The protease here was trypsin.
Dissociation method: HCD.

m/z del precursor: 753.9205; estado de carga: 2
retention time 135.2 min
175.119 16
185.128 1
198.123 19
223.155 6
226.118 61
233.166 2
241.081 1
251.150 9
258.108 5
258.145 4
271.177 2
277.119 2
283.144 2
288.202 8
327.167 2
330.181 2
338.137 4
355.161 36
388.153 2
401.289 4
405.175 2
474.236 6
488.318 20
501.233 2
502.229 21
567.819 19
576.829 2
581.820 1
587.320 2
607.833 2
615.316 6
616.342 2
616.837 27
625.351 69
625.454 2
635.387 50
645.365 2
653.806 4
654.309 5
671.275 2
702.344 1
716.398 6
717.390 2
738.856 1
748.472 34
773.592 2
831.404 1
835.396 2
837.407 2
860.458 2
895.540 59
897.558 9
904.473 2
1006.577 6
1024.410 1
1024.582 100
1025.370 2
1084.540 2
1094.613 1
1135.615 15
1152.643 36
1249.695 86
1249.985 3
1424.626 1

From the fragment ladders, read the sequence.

Charge 2+ and m/z 753.9205 put the neutral mass of the precursor at 1505.826 Da.

y series (read from the C-terminus; start 19.018, water plus a proton):
y1 175.119: +156.101 = R
y2 288.202: +113.083 = L/I
y3 401.289: +113.087 = L/I
y4 488.318: +87.029 = S
y5 635.387: +147.069 = F
y6 748.472: +113.085 = L/I
y7 895.540: +147.068 = F
y8 1024.582: +129.042 = E
y9 1152.643: +128.061 = Q
y10 1249.695: +97.052 = P
Delta mass, final y ion to intact peptide (MH+): 257.14 = a gap, perhaps E + K, or R + T

Sequence with mass gaps: <gap 257.14>PQEFLFSLLR. Leu and Ile weigh the same, so both are written L.

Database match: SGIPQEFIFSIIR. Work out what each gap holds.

The gap of 257.14 is SGI, calculated 257.138.
Calculated mass 1505.824 Da; observed 1505.826 Da.

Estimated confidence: secure, 99%
Fragment assignments:
* 175.119 = y1
* 288.202 = y2
* 401.289 = y3
* 488.318 = y4
* 635.387 = y5
* 748.472 = y6
* 895.540 = y7
* 1024.582 = y8
* 1152.643 = y9
* 576.829 = y9^2
* 1249.695 = y10
* 625.351 = y10^2
* 258.145 = b3
* 271.177 = y2-NH3
* 1006.577 = y8-H2O
* 1135.615 = y9-NH3
* 567.819 = y9-H2O^2
* 616.342 = y10-H2O^2
* 616.837 = y10-NH3^2
* 198.123 = internal PQ-CO
* 226.118 = internal PQ
* 258.108 = internal QE
* 277.119 = internal EF
* 355.161 = internal PQE
* 405.175 = internal QEF
* 502.229 = internal PQEF
* 615.316 = internal PQEFI